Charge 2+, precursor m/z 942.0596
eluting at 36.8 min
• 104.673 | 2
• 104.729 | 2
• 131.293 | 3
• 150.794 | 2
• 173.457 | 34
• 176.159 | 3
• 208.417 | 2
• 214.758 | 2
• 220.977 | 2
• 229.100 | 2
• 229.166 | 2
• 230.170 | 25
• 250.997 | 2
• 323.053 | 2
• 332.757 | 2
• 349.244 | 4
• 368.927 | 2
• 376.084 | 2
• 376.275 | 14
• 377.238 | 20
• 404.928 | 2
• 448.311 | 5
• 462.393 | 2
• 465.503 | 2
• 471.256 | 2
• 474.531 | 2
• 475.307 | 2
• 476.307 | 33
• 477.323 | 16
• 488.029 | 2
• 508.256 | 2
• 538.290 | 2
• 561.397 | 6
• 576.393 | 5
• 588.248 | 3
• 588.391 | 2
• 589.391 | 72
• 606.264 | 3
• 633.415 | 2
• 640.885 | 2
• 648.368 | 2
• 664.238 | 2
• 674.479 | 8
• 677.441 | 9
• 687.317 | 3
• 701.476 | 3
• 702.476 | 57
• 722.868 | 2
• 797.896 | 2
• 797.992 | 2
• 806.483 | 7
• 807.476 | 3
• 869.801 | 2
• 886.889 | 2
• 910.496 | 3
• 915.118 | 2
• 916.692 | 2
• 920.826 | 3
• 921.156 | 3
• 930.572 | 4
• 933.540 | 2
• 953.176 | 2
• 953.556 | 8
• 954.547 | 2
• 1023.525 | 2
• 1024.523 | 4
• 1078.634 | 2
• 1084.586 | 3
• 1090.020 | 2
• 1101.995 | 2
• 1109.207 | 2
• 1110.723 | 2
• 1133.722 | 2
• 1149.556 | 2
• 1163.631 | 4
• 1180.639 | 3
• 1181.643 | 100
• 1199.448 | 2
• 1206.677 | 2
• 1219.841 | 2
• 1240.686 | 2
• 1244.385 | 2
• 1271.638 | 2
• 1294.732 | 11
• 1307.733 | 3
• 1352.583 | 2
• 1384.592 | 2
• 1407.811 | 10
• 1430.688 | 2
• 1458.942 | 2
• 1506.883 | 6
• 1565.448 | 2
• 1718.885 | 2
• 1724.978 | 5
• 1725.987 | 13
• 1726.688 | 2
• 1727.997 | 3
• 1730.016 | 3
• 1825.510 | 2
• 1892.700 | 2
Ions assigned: int PM = 229.100, whole tag = 230.170, a1 = 349.244, y1 = 376.275, b1 = 377.238, a2 = 448.311, b2 = 476.307, y2 = 477.323, a3 = 561.397, y3 = 576.393, b3 = 589.391, int PMFET = 606.264, a4 = 674.479, y4 = 677.441, b4 = 702.476, y5 = 806.483, b6 = 930.572, p-NH3(2+) = 933.540, y6 = 953.556, y7 = 1084.586, y8-H2O = 1163.631, y8 = 1181.643, b8 = 1206.677, y9 = 1294.732, b9 = 1307.733, y10 = 1407.811, y11 = 1506.883
Sequence: [+229.1629]-FVLIPMFETVTK[+229.1629] (confident, 99%)
Mods: a TMT 6/10/11-plex tag on the N-terminus and a TMT 6/10/11-plex tag on K12
Molecular formula: C85[13C]8H149N15[15N]2O21S
Theoretical neutral mass: 1882.1044 Da
Error: +0.1 ppm
Explained intensity: 69%
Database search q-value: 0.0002
Protein: High affinity cGMP-specific 3',5'-cyclic phosphodiesterase 9A (PDE9A, O76083)
Location: 519-530
Neutral mass: 1882.105 Da

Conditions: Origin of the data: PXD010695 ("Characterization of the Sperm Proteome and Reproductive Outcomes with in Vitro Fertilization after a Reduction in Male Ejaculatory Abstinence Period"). The sample analysed here came from Homo sapiens. Sample conditions: material: sperm from semen; clinical group: normal. Protease for the digest: trypsin. Note that the data were acquired on Orbitrap Fusion with HCD fragmentation.